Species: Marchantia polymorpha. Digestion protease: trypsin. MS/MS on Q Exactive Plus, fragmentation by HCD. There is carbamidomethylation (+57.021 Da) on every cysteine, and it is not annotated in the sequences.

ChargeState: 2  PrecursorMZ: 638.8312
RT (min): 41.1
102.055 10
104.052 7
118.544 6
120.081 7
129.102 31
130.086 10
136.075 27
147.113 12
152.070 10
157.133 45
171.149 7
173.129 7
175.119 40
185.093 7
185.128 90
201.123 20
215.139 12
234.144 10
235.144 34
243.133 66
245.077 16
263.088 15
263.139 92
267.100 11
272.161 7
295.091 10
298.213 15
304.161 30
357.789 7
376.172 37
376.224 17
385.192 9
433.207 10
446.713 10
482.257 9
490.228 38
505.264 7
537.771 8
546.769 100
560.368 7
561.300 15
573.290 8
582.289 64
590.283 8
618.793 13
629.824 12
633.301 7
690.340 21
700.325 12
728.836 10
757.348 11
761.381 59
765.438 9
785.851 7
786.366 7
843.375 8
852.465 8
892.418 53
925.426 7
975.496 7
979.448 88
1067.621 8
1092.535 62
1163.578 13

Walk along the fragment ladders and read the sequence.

The precursor ion at m/z 638.8312 carries charge 2+, so its neutral mass is 1275.648 Da.

y series read C-terminus first; origin at water plus a proton (19.018):
y1 175.119: +156.101 = R
y2 304.161: +129.042 = E
y3 433.207: +129.046 = E
y4 561.300: +128.093 = K
y5 690.340: +129.040 = E
y6 761.381: +71.041 = A
y7 892.418: +131.037 = M
y8 979.448: +87.030 = S
y9 1092.535: +113.087 = L/I
y10 1163.578: +71.043 = A
End of the y ladder to MH+: 113.08 = L/I

Starting from a proton (1.007), the b series reads from the N-terminus:
b2 185.128: +184.121 = a gap that fits A + L/I (order open)
b3 298.213: +113.085 = L/I

Answer: the peptide is IALSMAEKEER, with calculated mass 1275.649 Da. The mass differences alone cannot distinguish L from I.

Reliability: 99%
Fragment ions: {"imm. E": 102.06, "imm. M": 104.05, "a2": 157.13, "int(LS-CO)": 173.13, "y1": 175.12, "b2": 185.13, "int(LS)": 201.12, "int(ALS)": 272.16, "b3": 298.21, "y2": 304.16, "y3": 433.21, "y7^2+": 446.71, "y8^2+": 490.23, "y9-H2O^2+": 537.77, "y9^2+": 546.77, "y4": 561.30, "y10-H2O^2+": 573.29, "y10^2+": 582.29, "parent-H2O^2+": 629.82, "y5": 690.34, "y6": 761.38, "y7": 892.42, "y8": 979.45, "y9": 1092.54, "y10": 1163.58}